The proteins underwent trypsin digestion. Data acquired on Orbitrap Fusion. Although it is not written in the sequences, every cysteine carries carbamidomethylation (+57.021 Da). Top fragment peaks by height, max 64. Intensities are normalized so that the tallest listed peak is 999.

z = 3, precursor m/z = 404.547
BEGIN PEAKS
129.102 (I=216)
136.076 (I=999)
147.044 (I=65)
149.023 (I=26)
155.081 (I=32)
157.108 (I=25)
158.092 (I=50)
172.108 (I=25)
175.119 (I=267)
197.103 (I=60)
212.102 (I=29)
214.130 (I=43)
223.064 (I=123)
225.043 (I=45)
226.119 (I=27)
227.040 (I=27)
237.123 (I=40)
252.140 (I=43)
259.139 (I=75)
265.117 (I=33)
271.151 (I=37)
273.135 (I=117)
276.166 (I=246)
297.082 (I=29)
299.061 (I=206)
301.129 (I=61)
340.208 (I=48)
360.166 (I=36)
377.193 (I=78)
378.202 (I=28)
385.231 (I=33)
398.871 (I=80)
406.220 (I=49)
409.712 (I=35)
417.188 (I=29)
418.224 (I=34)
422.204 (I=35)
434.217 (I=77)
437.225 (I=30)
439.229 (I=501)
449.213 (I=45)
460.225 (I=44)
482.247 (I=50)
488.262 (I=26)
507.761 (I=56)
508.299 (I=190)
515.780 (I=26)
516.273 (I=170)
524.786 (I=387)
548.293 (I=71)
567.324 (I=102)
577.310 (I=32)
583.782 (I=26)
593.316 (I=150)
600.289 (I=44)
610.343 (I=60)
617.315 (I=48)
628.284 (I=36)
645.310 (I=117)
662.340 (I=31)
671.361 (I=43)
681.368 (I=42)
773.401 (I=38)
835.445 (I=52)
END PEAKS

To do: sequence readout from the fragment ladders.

The precursor appears at m/z 404.547 with charge 3+; its neutral mass is 1210.619 Da.

y ladder, starting at 19.018 for water plus a proton, read from the C-terminus:
y1 175.119: +156.101 = R
y2 276.166: +101.047 = T
y3 439.229: +163.063 = Y
y4 567.324: +128.095 = K
y5 681.368: +114.044 = N
y7 835.445: +154.077 = maybe G + P; order not shown
From the last y ion to the whole peptide (MH+): 376.18 = an unread stretch

b series, read from the N-terminus, starting from a proton (1.007):
b(n) 377.193: +376.186 = an unread stretch
b(n) 434.217: +57.024 = G
b(n) 645.310: +211.093 = maybe N + P; order not shown
b(n) 773.401: +128.091 = K
Whole peptide (MH+, less water) minus the last b ion: 420.21 = an unread stretch

The complement of y 681.368 lies 97.05 from b 434.217: P

Sequence with mass gaps: {376.186}GPNKYTR.

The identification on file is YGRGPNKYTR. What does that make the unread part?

- YGR: calculated 376.186, observed 376.186
Peptide mass: 1210.621 Da (calculated).

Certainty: 99%
Identified fragments: 136.076 [Y immonium], 439.229 [y3], 524.786 [y9^2+], 175.119 [y1], 276.166 [y2], 516.273 [y9-NH3^2+], 645.310 [b6], 567.324 [y4], 398.871 [p-NH3^3+], 377.193 [b3], 434.217 [b4], 259.139 [y2-NH3], 835.445 [y7], 158.092 [y1-NH3], 406.220 [a4], 617.315 [a6], 460.225 [b8-NH3^2+], 214.130 [GR internal], 681.368 [y5], 237.123 [YT-CO internal], 773.401 [b7], 271.151 [GRG internal], 360.166 [b3-NH3], 628.284 [b6-NH3], 422.204 [y3-NH3], 409.712 [y7-NH3^2+], 418.224 [y7^2+], 265.117 [YT internal], 155.081 [GP internal], 417.188 [b4-NH3], 212.102 [PN internal], 378.202 [b7-H2O^2+], 515.780 [y9-H2O^2+], 157.108 [y1-H2O]